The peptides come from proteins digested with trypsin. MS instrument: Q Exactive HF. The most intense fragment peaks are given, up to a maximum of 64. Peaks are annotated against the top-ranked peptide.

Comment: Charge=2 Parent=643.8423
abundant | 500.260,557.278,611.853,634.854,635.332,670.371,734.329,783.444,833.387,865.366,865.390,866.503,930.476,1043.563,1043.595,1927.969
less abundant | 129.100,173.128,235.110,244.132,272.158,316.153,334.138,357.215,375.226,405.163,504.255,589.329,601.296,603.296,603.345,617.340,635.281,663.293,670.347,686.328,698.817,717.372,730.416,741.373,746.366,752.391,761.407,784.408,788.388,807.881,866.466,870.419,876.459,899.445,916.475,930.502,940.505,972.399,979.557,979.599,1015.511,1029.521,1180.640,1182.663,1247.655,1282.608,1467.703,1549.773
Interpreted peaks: {"500.260": "y5+", "557.278": "y6+", "670.371": "y7+", "783.444": "y8+", "930.476": "y9+", "1043.563": "y10+", "244.132": "b2+", "357.215": "b3+", "504.255": "b4+", "617.340": "b5+", "730.416": "b6+", "611.853": "p-CH4SO++", "634.854": "p-H2O++", "635.332": "p-NH3++"}
ID: DKIM(ox)ILGGGPNR (prob. 0.99)
Modifications: oxidation on M4
Chemical formula: C54H95N17O17S
Calculated mass: 1285.6813 Da
Mass error: -8.7 ppm
Matched intensity: 32%
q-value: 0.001
Residues the ladder does not order: D1-K2, G8-R12